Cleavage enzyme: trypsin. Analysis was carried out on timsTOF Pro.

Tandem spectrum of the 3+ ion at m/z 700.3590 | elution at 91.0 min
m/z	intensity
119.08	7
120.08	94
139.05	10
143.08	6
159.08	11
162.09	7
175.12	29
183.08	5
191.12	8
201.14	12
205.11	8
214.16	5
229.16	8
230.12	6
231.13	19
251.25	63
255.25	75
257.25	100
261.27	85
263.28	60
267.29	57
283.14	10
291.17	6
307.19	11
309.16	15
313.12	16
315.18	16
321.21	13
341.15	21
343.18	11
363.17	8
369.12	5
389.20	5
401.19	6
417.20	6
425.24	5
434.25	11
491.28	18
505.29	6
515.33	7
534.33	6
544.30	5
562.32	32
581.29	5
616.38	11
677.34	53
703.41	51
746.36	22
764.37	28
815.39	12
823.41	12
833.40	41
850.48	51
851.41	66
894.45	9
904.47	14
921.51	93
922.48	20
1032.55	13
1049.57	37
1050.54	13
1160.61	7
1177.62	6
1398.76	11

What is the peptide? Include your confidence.
(tmtpro)-EGADSSAQQAFSTQIVR
How sure: high, 99%

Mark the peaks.
F immonium (120.08); y8 (921.51); b6 (851.41); b4 (677.34); y7 (850.48); y6 (703.41); b6-H2O (833.40); y9 (1049.57); b3 (562.32); y1 (175.12); b5 (764.37); b5-H2O (746.36); b2 (491.28); y9-NH3 (1032.55); a6 (823.41); b1 (434.25); y5 (616.38); y4 (515.33); y10-NH3 (1160.61); y10 (1177.62); a3 (534.33); b3-H2O (544.30)

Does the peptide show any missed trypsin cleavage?
No missed cleavages.

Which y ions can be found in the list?
y1, y4, y5, y6, y7, y8, y9 and y10.

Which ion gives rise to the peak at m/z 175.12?
The ion at m/z 175.12 is y1, corresponding to the last residue (R), charge 1+.